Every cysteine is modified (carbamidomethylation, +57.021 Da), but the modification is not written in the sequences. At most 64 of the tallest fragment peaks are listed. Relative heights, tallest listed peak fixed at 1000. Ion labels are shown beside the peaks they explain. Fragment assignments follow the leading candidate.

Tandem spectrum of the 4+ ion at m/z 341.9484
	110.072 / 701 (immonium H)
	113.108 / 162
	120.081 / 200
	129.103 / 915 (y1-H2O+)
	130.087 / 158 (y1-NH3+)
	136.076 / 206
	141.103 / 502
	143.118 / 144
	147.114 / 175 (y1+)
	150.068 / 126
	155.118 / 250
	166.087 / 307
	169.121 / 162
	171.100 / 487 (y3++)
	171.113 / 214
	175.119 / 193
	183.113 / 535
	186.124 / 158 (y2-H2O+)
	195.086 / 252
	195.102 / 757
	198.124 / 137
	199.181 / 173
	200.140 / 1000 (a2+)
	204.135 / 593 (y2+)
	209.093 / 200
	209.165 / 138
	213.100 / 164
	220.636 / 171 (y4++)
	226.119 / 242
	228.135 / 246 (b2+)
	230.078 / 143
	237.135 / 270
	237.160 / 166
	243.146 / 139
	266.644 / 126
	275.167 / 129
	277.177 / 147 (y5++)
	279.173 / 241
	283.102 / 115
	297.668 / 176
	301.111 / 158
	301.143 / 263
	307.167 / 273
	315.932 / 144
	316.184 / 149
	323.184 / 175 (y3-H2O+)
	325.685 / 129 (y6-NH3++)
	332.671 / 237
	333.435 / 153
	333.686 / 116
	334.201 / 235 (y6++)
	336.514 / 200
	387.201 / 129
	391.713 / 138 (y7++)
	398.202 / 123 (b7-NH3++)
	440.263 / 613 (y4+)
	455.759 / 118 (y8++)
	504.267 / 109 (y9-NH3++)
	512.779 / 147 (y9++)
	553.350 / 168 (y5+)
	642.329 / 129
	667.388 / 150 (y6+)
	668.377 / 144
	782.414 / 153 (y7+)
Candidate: NLLNKDNIVHGK [probable]
Modifications: none
Molecular formula: C59H101N19O18
Mass error: +5.3 ppm
Share of listed intensity explained: 45%
Cleavages seen: 10 of 11
Observed mass: 1363.764 Da

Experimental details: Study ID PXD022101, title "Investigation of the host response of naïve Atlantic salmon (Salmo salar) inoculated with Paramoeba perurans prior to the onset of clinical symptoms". Material from Salmo salar was analysed. Sample details: material: blood serum. The digestion used trypsin. The measurements used Q Exactive as the mass spectrometer and HCD for fragmentation.